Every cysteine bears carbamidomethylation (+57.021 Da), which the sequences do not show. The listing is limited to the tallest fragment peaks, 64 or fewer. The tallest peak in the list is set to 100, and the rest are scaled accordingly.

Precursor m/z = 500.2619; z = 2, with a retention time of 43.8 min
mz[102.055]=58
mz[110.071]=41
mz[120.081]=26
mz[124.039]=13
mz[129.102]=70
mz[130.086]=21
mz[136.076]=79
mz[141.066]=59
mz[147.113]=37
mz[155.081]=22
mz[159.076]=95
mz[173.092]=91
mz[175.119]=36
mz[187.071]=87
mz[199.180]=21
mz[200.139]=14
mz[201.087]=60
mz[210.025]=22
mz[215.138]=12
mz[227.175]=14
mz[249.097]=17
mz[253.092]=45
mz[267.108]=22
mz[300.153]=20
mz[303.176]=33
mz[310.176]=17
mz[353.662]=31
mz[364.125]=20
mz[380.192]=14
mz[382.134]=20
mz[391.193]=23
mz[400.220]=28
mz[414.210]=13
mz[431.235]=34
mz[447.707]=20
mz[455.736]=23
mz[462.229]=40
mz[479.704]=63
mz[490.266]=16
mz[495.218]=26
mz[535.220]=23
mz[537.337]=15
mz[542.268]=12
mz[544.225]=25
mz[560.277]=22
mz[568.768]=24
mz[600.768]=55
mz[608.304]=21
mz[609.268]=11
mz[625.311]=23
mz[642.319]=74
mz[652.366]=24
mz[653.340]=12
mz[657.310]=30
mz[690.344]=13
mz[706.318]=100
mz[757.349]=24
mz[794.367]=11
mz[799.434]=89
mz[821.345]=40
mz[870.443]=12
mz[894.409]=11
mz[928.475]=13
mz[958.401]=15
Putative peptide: AEFDKVYK
Estimated confidence: secure
Modifications: none | Monoisotopic mass: 998.5073 Da | Precursor error: +1.9 ppm | Bond coverage: 6 of 7 | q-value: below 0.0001 | Order taken from the database: K5-V6
Ions assigned: 173.092: a2 | 799.434: y6 | 136.076: Y immonium | 129.102: y1-H2O | 201.087: b2 | 102.055: E immonium | 147.113: y1 | 400.220: y6++ | 120.081: F immonium | 652.366: y5 | 455.736: y7-H2O++ | 130.086: y1-NH3 | 310.176: y2 | 490.266: internal FDKV | 537.337: y4 | 690.344: b6 | 928.475: y7
Probably mixed in: GEILEHDPM(+15.99)ASER/3 at m/z 500.56, with 175.119: y1 | 187.071: b2 | 300.153: b3 | 391.193: y3 | 462.229: y4 | 609.268: y5 | 706.318: y6 | 794.367: b7 | 821.345: y7 | 958.401: y8

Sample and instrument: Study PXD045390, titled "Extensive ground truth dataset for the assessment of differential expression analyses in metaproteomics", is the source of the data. Enzyme: trypsin. Fragmentation: HCD; instrument: Orbitrap Exploris 480.